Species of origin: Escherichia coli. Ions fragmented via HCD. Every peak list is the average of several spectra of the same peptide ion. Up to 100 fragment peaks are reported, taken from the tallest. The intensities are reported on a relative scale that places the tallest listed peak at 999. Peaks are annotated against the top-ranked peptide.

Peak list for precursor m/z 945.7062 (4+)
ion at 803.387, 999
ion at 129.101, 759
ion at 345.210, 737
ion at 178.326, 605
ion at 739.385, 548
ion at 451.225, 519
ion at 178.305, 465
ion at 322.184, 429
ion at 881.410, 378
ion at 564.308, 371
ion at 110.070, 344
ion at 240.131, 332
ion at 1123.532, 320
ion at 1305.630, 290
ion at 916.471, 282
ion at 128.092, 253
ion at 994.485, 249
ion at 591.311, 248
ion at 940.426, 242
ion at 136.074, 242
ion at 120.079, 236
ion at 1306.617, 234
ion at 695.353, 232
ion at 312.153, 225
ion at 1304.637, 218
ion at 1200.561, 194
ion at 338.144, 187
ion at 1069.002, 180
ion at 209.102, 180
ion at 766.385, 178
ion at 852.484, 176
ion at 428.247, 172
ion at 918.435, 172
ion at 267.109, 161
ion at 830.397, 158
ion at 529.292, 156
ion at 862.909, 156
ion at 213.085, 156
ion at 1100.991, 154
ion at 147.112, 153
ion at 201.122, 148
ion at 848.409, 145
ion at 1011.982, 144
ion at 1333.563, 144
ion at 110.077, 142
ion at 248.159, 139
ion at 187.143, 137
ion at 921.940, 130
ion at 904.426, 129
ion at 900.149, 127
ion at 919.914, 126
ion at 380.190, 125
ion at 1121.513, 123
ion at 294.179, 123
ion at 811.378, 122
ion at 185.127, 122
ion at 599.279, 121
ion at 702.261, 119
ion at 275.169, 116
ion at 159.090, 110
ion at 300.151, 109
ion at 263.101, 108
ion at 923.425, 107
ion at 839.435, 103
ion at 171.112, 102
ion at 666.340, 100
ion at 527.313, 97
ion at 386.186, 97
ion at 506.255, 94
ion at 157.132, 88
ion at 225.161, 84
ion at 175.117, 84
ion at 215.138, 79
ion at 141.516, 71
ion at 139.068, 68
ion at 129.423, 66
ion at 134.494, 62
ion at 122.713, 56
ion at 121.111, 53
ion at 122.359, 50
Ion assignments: 147.11 y1; 248.16 y2; 345.21 y3; 591.31 y5; 803.39 y7; 916.47 y8; 666.34 y12^2; 919.91 y16^2; 1200.56 y21^2; 185.13 b2; 322.18 b3; 451.23 b4; 564.31 b5; 695.35 b6; 766.39 b7; 881.41 b8; 994.49 b9; 1123.53 b10; 848.41 b15^2; 921.94 b16^2; 129.10 y1-H2O; 428.25 y4-CH4SO; 527.31 y5-CH4SO; 739.39 y7-CH4SO; 852.48 y8-CH4SO; 157.13 a2; 201.12 int TV; 209.10 int AH; 213.09 int PD; 263.10 int DF; 267.11 int HE; 300.15 int ADL; 312.15 int PDV; 338.14 int AHE; 380.19 int HEL; 110.07 imm(H); 120.08 imm(F); 136.07 imm(Y)
Assignment: IAHELMADLEKETVDFVDNYDGTEKIPDVM[Oxidation]PTK [99%]
Molecular formula: C165H259N39O58S2; Monoisotopic mass: 3778.7958 Da; Share of listed intensity explained: 61%; Bond coverage: 20 of 32; Protein match: DNA gyrase subunit A (gyrA, P0AES4); Protein positions: 130-162; Species: Escherichia coli; Order not fixed by the main ion series: I1-A2, K11-E12, T13-D15, D18-D21, G22-K25, P27-D28, V29-M30